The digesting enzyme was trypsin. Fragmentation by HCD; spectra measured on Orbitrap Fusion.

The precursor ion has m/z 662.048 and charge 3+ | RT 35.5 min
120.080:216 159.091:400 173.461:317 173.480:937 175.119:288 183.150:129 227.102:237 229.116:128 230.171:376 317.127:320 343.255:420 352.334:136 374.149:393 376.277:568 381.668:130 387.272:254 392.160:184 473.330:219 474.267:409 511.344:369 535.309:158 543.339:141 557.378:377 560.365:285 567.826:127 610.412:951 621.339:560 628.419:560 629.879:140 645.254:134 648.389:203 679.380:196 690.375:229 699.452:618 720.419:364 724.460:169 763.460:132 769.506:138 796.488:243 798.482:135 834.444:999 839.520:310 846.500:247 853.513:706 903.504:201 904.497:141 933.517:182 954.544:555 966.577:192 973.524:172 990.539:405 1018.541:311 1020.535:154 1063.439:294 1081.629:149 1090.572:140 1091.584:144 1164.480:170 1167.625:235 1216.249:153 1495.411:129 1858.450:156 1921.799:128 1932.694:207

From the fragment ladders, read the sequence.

Precursor m/z = 662.048, charge = 3+, neutral mass = 1983.122 Da.

y fragments, read from the C-terminus, starting with one water and one proton (19.018):
y1 175.119: +156.101 = R
y3 387.272: +212.153 = possibly L/I + V (order not shown)
y5 557.378: +170.106 = possibly A + V, or G + L/I (order not shown)
y6 628.419: +71.041 = A
y7 699.452: +71.033 = A
y8 846.500: +147.048 = M(+15.99)
y9 903.504: +57.004 = G
y10 1018.541: +115.037 = D
Gap from the last y ion to MH+: 965.59 = a gap, left open

The b series is read from the N-terminus and starts from a proton (1.007):
b1 343.255: +342.248 = L/I with the terminal +229.16
b3 511.344: +168.089 = possibly A + P (order not shown)
b4 610.412: +99.068 = V
b5 796.488: +186.076 = W
b6 853.513: +57.025 = G
b8 1081.629: +228.116 = possibly D + L/I, or E + V (order not shown)

Between the cleavages of b 853.513 and y 1018.541, by the precursor mass: 113.08 = L/I

Result: (+229.16)-L(168.089 Da)VWGLDGM(+15.99)AA(170.106 Da)(212.153 Da)R, incomplete where a mass is shown. Each L may be isoleucine.

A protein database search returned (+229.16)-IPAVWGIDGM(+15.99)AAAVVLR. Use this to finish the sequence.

PA accounts for the 168.089 gap (calc. 168.090).
AV accounts for the 170.106 gap (calc. 170.106).
VL accounts for the 212.153 gap (calc. 212.152).
Calculated mass 1983.118 Da; observed 1983.122 Da.

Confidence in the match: 99%
Fragment matches: 159.091 [imm(W)]; 175.119 [y1]; 230.171 [cleaved tag]; 343.255 [b1]; 387.272 [y3]; 511.344 [b3]; 557.378 [y5]; 610.412 [b4]; 628.419 [y6]; 699.452 [y7]; 796.488 [b5]; 846.500 [y8]; 853.513 [b6]; 903.504 [y9]; 954.544 [y10-CH4SO]; 1018.541 [y10]; 1081.629 [b8]